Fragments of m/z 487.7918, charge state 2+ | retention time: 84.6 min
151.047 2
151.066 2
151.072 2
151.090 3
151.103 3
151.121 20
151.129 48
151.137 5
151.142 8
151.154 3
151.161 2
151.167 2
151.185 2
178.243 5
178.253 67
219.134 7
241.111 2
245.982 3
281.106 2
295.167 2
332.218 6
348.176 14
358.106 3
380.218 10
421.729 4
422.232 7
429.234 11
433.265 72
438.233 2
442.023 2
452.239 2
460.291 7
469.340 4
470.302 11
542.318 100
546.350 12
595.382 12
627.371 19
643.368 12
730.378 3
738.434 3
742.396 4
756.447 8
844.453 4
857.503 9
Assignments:
| m/z | ion |
|---|---|
| 219.134 | y2 |
| 332.218 | y3 |
| 433.265 | y4 |
| 546.350 | y5 |
| 429.234 | b4 |
| 542.318 | b5 |
| 643.368 | b6 |
| 756.447 | b7 |
| 857.503 | b8 |
| 738.434 | b7-H2O |
Call: SLDIITITV [high]
PTMs: none
Chemical formula: C44H79N9O15
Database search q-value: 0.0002
Source protein: Polyamine-transporting ATPase 13A3 (ATP13A3, Q9H7F0)
Species: Homo sapiens

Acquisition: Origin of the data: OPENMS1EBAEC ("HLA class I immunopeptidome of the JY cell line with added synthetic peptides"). Derived from Homo sapiens. Enzyme: none (no digestion step). For these spectra the fragmentation method was CID.